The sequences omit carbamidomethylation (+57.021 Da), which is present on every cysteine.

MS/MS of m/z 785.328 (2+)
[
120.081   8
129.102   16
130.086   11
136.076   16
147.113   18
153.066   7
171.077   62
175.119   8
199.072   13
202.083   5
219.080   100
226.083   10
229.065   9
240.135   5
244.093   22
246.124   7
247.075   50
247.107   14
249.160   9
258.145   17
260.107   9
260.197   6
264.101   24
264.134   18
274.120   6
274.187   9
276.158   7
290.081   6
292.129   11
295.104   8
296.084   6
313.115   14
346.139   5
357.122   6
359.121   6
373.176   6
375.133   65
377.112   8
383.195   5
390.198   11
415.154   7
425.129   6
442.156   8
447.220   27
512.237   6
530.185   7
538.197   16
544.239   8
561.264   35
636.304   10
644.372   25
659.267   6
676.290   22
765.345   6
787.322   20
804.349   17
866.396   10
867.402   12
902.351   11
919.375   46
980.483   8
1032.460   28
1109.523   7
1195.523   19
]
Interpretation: DMQYIDQDNGNEK
Reliability: 99%
PTMs: none
Chemical formula: C63H96N18O27S
Taxon: Treponema denticola
Measured neutral mass: 1568.641 Da
Order not fixed by the main ion series: D1-M2
Ion assignments: 147.113 is y1 | 276.158 is y2 | 390.198 is y3 | 447.220 is y4 | 561.264 is y5 | 676.290 is y6 | 804.349 is y7 | 919.375 is y8 | 1032.460 is y9 | 1195.523 is y10 | 247.075 is b2 | 375.133 is b3 | 538.197 is b4 | 129.102 is y1-H2O | 130.086 is y1-NH3 | 258.145 is y2-H2O | 373.176 is y3-NH3 | 544.239 is y5-NH3 | 659.267 is y6-NH3 | 787.322 is y7-NH3 | 902.351 is y8-NH3 | 229.065 is b2-H2O | 357.122 is b3-H2O | 219.080 is a2 | 244.093 is int DQ | 260.107 is int MQ | 264.134 is int QY-CO | 292.129 is int QY | 359.121 is int DQD | 136.076 is imm Y

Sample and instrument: Sample species: Treponema denticola ATCC 35405. Recorded for this sample: strain: ATCC 35405. Enzyme used for proteolysis: trypsin. Fragmentation was carried out by HCD, with Q Exactive as the instrument.